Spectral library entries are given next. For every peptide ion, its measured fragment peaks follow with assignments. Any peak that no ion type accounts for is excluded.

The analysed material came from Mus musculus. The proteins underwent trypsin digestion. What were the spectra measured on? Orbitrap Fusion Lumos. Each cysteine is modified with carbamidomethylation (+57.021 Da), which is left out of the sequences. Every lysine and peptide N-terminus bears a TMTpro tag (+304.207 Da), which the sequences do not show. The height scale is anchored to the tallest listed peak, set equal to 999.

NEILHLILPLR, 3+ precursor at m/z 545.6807
110.071 : 731 <immonium H>
175.119 : 265 <y1+>
223.155 : 154 <LH-CO internal>
251.150 : 179 <LH internal>
305.214 : 140 <cleaved tag>
364.234 : 102 <ILH internal>
368.229 : 293 <y3-NH3+>
385.255 : 222 <y3+>
419.257 : 169 <b1+>
477.318 : 71 <ILHL internal>
481.312 : 70 <y4-NH3+>
498.339 : 309 <y4+>
520.304 : 103 <a2+>
548.299 : 911 <b2+>
611.423 : 854 <y5+>
633.388 : 155 <a3+>
661.383 : 842 <b3+>
724.507 : 904 <y6+>
746.472 : 84 <a4+>
774.466 : 999 <b4+>
861.565 : 668 <y7+>
883.531 : 104 <a5+>
911.526 : 395 <b5+>
974.648 : 230 <y8+>
1024.610 : 146 <b6+>
1087.731 : 64 <y9+>
1137.693 : 77 <b7+>
1635.027 : 62 <parent+>
Chance of being right: 99%

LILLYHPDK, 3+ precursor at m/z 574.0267
110.071 : 578 <immonium H>
136.075 : 330 <immonium Y>
305.214 : 247 <cleaved tag>
390.303 : 95 <a1+>
418.298 : 385 <b1+>
451.320 : 813 <y1+>
531.382 : 490 <b2+>
566.347 : 250 <y2+>
644.466 : 853 <b3+>
663.399 : 999 <y3+>
757.550 : 817 <b4+>
800.458 : 92 <y4+>
892.618 : 96 <a5+>
920.613 : 268 <b5+>
Chance of being right: 99%

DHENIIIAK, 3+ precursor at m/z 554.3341
110.071 : 58 <immonium H>
200.139 : 21 <NI-CO internal>
226.082 : 12 <EN-H2O internal>
228.134 : 12 <NI internal>
244.092 : 15 <EN internal>
305.214 : 45 <cleaved tag>
391.691 : 50 <b4-H2O++>
420.241 : 118 <b1+>
451.319 : 156 <y1+>
522.356 : 256 <y2+>
529.304 : 99 <a2+>
557.299 : 302 <b2+>
635.440 : 226 <y3+>
658.347 : 101 <a3+>
668.331 : 17 <b3-H2O+>
686.342 : 385 <b3+>
748.524 : 76 <y4+>
772.390 : 152 <a4+>
783.358 : 24 <b4-NH3+>
800.384 : 999 <b4+>
885.473 : 208 <a5+>
913.468 : 191 <b5+>
Chance of being right: 99%

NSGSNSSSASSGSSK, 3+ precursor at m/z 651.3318
157.060 : 183 <SS-H2O internal>
159.076 : 97 <SA internal>
175.071 : 100 <SS internal>
202.082 : 121 <SN internal>
305.214 : 168 <cleaved tag>
419.257 : 313 <b1+>
451.319 : 670 <y1+>
506.289 : 217 <b2+>
538.351 : 632 <y2+>
563.310 : 674 <b3+>
625.383 : 493 <y3+>
632.331 : 278 <b4-H2O+>
682.404 : 731 <y4+>
764.384 : 778 <b5+>
769.435 : 493 <y5+>
833.406 : 116 <b6-H2O+>
851.416 : 999 <b6+>
856.467 : 376 <y6+>
920.435 : 173 <b7-H2O+>
938.448 : 159 <b7+>
1007.466 : 227 <b8-H2O+>
1025.480 : 166 <b8+>
Chance of being right: 99%